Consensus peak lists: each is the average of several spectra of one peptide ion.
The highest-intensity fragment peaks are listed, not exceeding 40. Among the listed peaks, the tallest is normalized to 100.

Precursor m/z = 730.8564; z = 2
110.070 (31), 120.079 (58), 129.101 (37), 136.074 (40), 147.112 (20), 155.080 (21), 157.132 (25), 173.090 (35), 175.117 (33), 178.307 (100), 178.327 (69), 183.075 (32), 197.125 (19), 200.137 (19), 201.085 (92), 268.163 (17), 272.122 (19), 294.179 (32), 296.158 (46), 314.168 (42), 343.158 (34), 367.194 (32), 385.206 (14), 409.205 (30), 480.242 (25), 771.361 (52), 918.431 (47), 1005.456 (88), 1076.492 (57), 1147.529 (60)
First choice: EAIAASFGSFADFK, probability 0.99
PTMs: none; Calculated monoisotopic mass: 1459.6983 Da; Backbone bonds with an ion: 10 of 13; Protein: Superoxide dismutase [Fe] (sodB, P0AGD3)
Assigned peaks:
120.079 → immonium F
129.101 → y(1)-H2O
147.112 → y(1)
173.090 → a(2)
183.075 → b(2)-H2O
201.085 → b(2)
294.179 → y(2)
296.158 → b(3)-H2O
314.168 → b(3)
367.194 → b(4)-H2O
385.206 → b(4)
409.205 → y(3)
480.242 → y(4)
771.361 → y(7)
918.431 → y(8)
1005.456 → y(9)
1076.492 → y(10)
1147.529 → y(11)

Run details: Organism(s): Escherichia coli. Frag. method: HCD.